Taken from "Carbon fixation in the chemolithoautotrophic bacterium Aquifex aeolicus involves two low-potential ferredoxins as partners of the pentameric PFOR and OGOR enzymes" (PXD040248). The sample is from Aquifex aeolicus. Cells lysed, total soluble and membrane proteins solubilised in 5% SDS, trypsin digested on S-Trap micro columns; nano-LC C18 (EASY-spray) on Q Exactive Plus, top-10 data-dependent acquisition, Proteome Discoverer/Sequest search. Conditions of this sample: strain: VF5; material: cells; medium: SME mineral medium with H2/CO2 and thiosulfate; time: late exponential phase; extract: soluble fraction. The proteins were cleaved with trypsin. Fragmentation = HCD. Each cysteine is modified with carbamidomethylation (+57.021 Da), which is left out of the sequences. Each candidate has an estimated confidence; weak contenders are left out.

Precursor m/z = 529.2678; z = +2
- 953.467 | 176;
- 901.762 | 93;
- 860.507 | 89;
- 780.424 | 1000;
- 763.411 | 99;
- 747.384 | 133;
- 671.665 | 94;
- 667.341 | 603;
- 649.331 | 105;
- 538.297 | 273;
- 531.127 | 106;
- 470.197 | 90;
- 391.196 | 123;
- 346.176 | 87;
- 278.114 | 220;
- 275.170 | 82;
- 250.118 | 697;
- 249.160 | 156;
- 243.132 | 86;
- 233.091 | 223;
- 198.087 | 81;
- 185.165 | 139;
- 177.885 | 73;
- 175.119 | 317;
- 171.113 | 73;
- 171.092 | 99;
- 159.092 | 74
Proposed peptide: NYLESYLR
ID confidence: 98%
Modifications: none; Mass error: -2.8 ppm; Precursor neutral mass: 1056.521 Da
Peak assignments: {"175.12": "y1+ +R", "538.30": "y4+ +SYL", "667.34": "y5+ +E", "780.42": "y6+ +L", "278.11": "b2+ +NY", "391.20": "b3+ +L", "649.33": "y5-H2O+", "250.12": "a2+", "243.13": "internal LE"}